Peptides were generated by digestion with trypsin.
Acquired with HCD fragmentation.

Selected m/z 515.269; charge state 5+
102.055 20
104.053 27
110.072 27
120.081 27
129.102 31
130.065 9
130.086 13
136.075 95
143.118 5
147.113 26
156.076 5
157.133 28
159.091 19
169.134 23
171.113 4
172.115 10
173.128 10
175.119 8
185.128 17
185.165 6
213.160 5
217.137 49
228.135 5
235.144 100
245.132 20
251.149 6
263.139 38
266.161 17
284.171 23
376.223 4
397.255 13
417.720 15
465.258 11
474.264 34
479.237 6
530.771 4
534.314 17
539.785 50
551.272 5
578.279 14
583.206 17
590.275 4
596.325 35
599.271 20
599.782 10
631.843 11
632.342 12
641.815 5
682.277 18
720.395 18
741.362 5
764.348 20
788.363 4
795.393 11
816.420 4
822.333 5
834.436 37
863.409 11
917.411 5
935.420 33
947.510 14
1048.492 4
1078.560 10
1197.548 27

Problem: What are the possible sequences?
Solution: YVLNNHPETELALMLNWHLHK
Assignment confidence: 0.99

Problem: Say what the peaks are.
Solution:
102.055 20 E immonium
104.053 27 M immonium
110.072 27 H immonium
120.081 27 unknown
129.102 31 y1-H2O
130.065 9 unknown
130.086 13 y1-NH3
136.075 95 Y immonium
143.118 5 unknown
147.113 26 y1
156.076 5 unknown
157.133 28 int LA-CO
159.091 19 W immonium
169.134 23 unknown
171.113 4 unknown
172.115 10 unknown
173.128 10 unknown
175.119 8 unknown
185.128 17 int LA
185.165 6 int VL-CO
213.160 5 int VL
217.137 49 int LM-CO
228.135 5 int LN
235.144 100 a2
245.132 20 int LM
251.149 6 int HL
263.139 38 b2
266.161 17 y2-H2O
284.171 23 y2
376.223 4 b3
397.255 13 y3
417.720 15 y6^2
465.258 11 unknown
474.264 34 y7^2
479.237 6 int LNNH
530.771 4 unknown
534.314 17 y4
539.785 50 y8^2
551.272 5 int LNWH
578.279 14 unknown
583.206 17 unknown
590.275 4 b10-H2O^2
596.325 35 y9^2
599.271 20 unknown
599.782 10 unknown
631.843 11 y10^2
632.342 12 y10^2 iso1
641.815 5 unknown
682.277 18 unknown
720.395 18 y5
741.362 5 b6
764.348 20 unknown
788.363 4 unknown
795.393 11 unknown
816.420 4 unknown
822.333 5 unknown
834.436 37 y6
863.409 11 unknown
917.411 5 unknown
935.420 33 unknown
947.510 14 y7
1048.492 4 unknown
1078.560 10 y8
1197.548 27 b10

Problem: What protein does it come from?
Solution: Adenylate kinase 9 (AK9, Q5TCS8), residues 1448 to 1468.